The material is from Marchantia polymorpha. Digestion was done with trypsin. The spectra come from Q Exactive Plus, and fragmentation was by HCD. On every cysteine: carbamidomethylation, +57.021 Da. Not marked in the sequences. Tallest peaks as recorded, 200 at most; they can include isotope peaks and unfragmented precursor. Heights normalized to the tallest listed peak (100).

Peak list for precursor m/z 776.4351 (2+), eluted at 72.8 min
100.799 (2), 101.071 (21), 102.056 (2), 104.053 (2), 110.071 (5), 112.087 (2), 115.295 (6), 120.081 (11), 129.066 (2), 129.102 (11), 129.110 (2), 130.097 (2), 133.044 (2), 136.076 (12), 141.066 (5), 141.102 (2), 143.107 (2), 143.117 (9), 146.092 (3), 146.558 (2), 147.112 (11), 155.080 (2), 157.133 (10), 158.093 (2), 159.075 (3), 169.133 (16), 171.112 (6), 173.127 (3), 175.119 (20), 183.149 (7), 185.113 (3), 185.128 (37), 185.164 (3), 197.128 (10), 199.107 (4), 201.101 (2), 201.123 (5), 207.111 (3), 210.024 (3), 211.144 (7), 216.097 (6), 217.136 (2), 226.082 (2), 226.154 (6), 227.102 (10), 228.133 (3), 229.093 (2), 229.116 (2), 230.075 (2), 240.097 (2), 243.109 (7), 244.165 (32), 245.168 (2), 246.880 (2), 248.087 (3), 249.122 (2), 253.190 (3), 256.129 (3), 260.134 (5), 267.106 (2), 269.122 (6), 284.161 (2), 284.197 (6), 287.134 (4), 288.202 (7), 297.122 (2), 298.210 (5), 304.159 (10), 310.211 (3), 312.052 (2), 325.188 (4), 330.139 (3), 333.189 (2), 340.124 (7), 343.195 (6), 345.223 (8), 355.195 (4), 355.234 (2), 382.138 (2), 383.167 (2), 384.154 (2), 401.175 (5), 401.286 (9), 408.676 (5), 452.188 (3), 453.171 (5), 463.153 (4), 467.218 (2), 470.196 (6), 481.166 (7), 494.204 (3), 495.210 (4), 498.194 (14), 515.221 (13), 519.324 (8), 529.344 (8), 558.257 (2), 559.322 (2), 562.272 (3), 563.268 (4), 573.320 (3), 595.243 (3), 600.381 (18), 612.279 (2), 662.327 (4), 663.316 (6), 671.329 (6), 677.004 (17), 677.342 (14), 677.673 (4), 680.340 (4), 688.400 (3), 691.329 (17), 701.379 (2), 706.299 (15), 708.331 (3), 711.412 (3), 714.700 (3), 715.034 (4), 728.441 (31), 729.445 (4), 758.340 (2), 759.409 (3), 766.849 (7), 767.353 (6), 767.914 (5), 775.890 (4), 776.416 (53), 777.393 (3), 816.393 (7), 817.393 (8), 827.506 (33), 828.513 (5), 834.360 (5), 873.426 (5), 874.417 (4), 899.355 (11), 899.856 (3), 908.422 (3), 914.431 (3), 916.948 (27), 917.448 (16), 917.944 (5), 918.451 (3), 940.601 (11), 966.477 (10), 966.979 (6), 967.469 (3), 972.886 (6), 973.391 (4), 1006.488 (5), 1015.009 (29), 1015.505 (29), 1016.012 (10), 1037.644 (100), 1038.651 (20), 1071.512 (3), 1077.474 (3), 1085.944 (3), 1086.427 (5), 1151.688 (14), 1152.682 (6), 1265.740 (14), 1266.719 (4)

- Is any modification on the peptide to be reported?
  Negative.

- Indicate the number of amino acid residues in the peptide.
  14 amino acid residues.

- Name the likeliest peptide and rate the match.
  ASQNNPIVQAQLLR
ID confidence: very strong, 99%

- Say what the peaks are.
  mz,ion
101.07,Q immonium
112.09,R-NH3 immonium
141.07,b2-H2O
158.09,y1-NH3
159.08,b2
175.12,y1
269.12,b3-H2O
287.13,b3
288.20,y2
310.21,int. PIV
325.19,int. NPI
330.14,int. SQN
355.23,int. QLL
383.17,b4-H2O
384.15,b4-NH3
401.18,b4
401.29,y3
498.19,b5-NH3
515.22,b5
519.32,y9²⁺
529.34,y4
595.24,b6-NH3
600.38,y5
612.28,b6
708.33,b7-NH3
711.41,y6-NH3
728.44,y6
729.45,y6 13C
767.91,precursor-NH3²⁺
827.51,y7
828.51,y7 13C
940.60,y8
1006.49,b10-NH3
1037.64,y9
1038.65,y9 13C
1151.69,y10
1152.68,y10 13C
1265.74,y11